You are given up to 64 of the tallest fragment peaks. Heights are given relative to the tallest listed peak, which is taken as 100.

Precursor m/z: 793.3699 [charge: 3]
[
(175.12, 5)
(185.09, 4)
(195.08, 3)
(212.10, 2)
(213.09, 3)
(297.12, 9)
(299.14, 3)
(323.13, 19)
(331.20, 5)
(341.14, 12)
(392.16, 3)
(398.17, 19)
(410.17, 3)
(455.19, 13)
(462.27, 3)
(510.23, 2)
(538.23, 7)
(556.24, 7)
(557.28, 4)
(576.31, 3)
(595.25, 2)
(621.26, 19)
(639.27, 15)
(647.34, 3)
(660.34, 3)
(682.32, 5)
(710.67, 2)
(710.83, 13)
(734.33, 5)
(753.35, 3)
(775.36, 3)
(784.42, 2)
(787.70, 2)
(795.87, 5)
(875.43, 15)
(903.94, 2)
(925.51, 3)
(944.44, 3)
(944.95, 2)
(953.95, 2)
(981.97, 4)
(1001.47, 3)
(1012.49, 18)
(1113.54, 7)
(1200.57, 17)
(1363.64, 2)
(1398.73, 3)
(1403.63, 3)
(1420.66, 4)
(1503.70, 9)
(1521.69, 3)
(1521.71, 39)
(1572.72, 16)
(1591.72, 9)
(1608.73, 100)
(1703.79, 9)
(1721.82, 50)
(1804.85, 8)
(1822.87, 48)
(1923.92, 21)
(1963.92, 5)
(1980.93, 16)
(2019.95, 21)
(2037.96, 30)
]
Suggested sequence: [Gln->pyro-Glu]-QTQGGTTLSTGYSTHNNANSSLR
Assignment confidence: almost certain
PTMs: cyclisation to pyroglutamate on the N-terminus | Chemical formula: C96H152N32O39 | Mass error: -0.7 ppm | Matched intensity: 85% | Precursor neutral mass: 2377.088 Da | Residues whose order the peaks leave open: Q1-T2, S20-L22
Assignments: y1 at 175.12; a2 at 185.09; b2-H2O at 195.08; b2 at 213.09; b3-H2O at 323.13; b3 at 341.14; b4 at 398.17; b5 at 455.19; y4 at 462.27; b6-H2O at 538.23; b6 at 556.24; y10++ at 557.28; y5 at 576.31; b7-H2O at 639.27; y6 at 647.34; y12++ at 682.32; y13++ at 710.83; y15-H2O++ at 795.87; y8 at 875.43; y18-NH3++ at 953.95; y19-H2O++ at 981.97; y9 at 1012.49; y10 at 1113.54; y11 at 1200.57; y12 at 1363.64; y13-NH3 at 1403.63; y13 at 1420.66; y14-H2O at 1503.70; y14 at 1521.71; y15-NH3 at 1591.72; y15 at 1608.73; y16-H2O at 1703.79; y16 at 1721.82; y17-H2O at 1804.85; y17 at 1822.87; y18 at 1923.92; y19-NH3 at 1963.92; y19 at 1980.93; y20-H2O at 2019.95; y20 at 2037.96

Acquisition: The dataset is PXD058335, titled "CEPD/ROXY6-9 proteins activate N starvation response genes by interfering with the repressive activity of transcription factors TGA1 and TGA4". The sample was obtained from Arabidopsis thaliana. Proximity labeling (TurboID) was used to identify proteins near the glutaredoxin-like protein ROXY9/CEPD in Arabidopsis roots, to understand how CEPDs activate nitrogen starvation response genes through TGA1/TGA4 transcription factors. Roots from UBQ10:HA2-TurboID-ROXY9 lines (cepd quadruple mutant background) and a UBQ10:HA2-TurboID control line, grown under full-nutrition or full-to-low nitrogen transfer regimes, were biotin-labeled in 4 independent experiments. Sample details: strain: Col-0; material: root; treatment: biotin 150 µM, 1 h; extract: streptavidin pull-down of biotinylated proteins. The sample was digested using trypsin. Tandem mass spectra were obtained on Q Exactive HF. Peaks come from MaxQuant's processed lists, in which most multiply charged fragments are given as 1+.